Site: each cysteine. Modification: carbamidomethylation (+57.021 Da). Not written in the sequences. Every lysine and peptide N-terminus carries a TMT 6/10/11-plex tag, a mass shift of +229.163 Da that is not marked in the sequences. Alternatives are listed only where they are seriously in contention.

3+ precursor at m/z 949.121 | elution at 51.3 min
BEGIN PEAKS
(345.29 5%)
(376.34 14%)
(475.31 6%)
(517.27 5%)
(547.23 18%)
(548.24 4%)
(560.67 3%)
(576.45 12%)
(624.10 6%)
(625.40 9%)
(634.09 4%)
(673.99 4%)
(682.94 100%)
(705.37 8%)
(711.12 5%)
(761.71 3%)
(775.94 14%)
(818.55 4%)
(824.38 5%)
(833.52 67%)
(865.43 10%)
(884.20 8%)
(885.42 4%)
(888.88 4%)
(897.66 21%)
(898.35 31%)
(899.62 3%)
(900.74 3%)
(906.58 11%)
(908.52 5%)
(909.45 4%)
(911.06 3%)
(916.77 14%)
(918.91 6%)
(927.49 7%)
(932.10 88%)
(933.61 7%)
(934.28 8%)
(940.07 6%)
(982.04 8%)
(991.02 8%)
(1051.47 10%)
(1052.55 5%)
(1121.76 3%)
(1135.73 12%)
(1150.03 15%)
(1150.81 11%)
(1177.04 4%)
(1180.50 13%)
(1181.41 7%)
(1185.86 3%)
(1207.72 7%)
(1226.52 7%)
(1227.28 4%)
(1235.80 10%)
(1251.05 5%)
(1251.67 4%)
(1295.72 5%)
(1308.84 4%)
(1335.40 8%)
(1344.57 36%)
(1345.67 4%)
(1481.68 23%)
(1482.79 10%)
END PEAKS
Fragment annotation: 376.34 (y1+ +K); 475.31 (y2+ +V); 576.45 (y3+ +T); 705.37 (y4+ +E); 865.43 (y5+ +C); 1051.47 (y7+ +VS); 1180.50 (y8+ +E); 1295.72 (y9+ +D); 1481.68 (y11+ +GE); 1150.03 (y16++); 1207.72 (y17++ +D); 1251.05 (y18++ +S); 345.29 (b1+ +D); 547.23 (b3+ +SD); 625.40 (b7++); 682.94 (b8++ +D); 775.94 (b10++ +GE); 833.52 (b11++ +D); 898.35 (b12++ +E); 991.02 (b14++ +VS); 1135.73 (b16++ +CE); 1235.80 (b18++ +TV); 888.88 (b12-H2O++); 982.04 (b14-H2O++); 1177.04 (b17-H2O++); 1226.52 (b18-H2O++); 548.24 (b3+ 13C); 1052.55 (y7+ 13C); 1181.41 (y8+ 13C); 1482.79 (y11+ 13C)
Proposed peptide: DSDKESEDGEDEVSCETVK
Certainty: very strong, 99%
PTMs: only the fixed ones
Monoisotopic mass: 2844.3427 Da
Bonds covered: 13 of 18
From protein: Regulator of microtubule dynamics protein 3 (RMDN3, Q96TC7)
Protein positions: 188-206
Neutral mass: 2844.341 Da

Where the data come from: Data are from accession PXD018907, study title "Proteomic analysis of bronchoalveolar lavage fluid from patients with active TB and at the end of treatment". The sample comes from Homo sapiens. Experimental condition: material: bronchoalveolar lavage fluid supernatant; mixed groups: active TB pretreatment and end of treatment in one TMT set; extract: albumin and IgG depleted, C18 StageTip fractionated peptides; fraction: fraction 2. The sample was digested using trypsin. For these measurements the instrument was Orbitrap Fusion Lumos and fragmentation was done by CID. The fragment scans are low resolution (about ±0.5 m/z).